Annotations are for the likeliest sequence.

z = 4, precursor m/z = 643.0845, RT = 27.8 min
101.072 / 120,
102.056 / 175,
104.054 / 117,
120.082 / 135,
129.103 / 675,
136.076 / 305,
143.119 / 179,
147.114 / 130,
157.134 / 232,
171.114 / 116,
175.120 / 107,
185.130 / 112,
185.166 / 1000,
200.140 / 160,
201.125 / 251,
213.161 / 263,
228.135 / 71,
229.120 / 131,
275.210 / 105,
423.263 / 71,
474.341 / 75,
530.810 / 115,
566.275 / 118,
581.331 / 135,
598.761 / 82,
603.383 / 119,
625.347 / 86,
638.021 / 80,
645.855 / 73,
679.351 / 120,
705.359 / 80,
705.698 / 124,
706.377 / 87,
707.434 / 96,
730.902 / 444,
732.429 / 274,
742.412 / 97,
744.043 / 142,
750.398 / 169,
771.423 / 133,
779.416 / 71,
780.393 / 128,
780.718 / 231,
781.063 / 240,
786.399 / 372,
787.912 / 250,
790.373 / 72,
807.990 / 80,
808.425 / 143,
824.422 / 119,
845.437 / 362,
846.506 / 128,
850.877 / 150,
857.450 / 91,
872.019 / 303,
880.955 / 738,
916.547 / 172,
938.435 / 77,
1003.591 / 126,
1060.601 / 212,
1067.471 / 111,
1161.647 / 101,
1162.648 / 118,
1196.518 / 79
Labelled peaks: a2 185.166 | y1-H2O 129.103 | y20 3+ 786.399 | imm Y 136.076 | y6 732.429 | b2 213.161 | y10 1060.601 | imm E 102.056 | y8 916.547 | y11 2+ 581.331 | y1 147.114 | y9 1003.591 | y18 3+ 13C 705.698 | imm Q 101.072 | y5 603.383 | y11 13C 1162.648 | imm M 104.054 | y10 2+ 530.810 | y2 275.210 | y11 1161.647 | y18 3+ 705.359 | y4 474.341 | y12 2+ 645.855 | y7 2+ 423.263
ID: VIQDMRIYMEETGSALEEAKKK, 99%
Monoisotopic mass: 2568.2928 Da; Precursor mass error: +6.3 ppm; Matched intensity: 44%; Protein match: CoB--CoM heterodisulfide reductase iron-sulfur subunit D (DEACI_0461, A0A8S0WE39); Position in protein: 305-326; Organism: Acididesulfobacillus acetoxydans

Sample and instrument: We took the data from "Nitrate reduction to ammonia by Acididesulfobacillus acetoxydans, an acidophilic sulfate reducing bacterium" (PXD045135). Sample from Acididesulfobacillus acetoxydans. Recorded for this sample: strain: DSM 29876; material: cells; medium: anoxic basal medium with glycerol and yeast extract; time: mid-exponential phase; treatment: sulfate as electron acceptor (20 mM sulfate). Protease for the digest: trypsin. MS/MS on Orbitrap Exploris 480, fragmentation by HCD.